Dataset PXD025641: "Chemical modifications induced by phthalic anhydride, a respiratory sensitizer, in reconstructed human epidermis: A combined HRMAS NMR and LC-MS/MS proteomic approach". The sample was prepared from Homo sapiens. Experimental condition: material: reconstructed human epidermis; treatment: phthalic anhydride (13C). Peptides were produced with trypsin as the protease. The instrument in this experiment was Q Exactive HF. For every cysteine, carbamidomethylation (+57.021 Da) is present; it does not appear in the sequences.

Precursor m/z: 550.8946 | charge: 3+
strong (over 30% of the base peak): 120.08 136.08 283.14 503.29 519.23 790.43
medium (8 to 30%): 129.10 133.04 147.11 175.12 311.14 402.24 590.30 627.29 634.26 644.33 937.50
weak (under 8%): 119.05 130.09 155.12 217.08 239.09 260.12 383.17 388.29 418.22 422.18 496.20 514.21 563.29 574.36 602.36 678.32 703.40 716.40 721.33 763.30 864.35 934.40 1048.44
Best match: GSHTMLCTEDPCSR
Match confidence: 0.99
Mods: only the fixed ones
Chemical formula: C63H103N21O25S3
Theoretical neutral mass: 1649.6596 Da
Intensity explained: 23%
From protein: Desmoglein-3 (DSG3, P32926)
Taxon: Homo sapiens
Observed mass: 1649.662 Da
Peak labels:
* 175.12 = y1
* 422.18 = y3
* 519.23 = y4
* 260.12 = y4^2
* 634.26 = y5
* 763.30 = y6
* 864.35 = y7
* 383.17 = b4
* 514.21 = b5
* 627.29 = b6
* 496.20 = b5-18
* 133.04 = Imm-C(cam)
Likely also present: RFNTANDDNVTQVR/3 at m/z 550.61, with b3 418.22, y4 503.29, b5 590.30, y5 602.36, y6 716.40, b8 934.40, b9 1048.44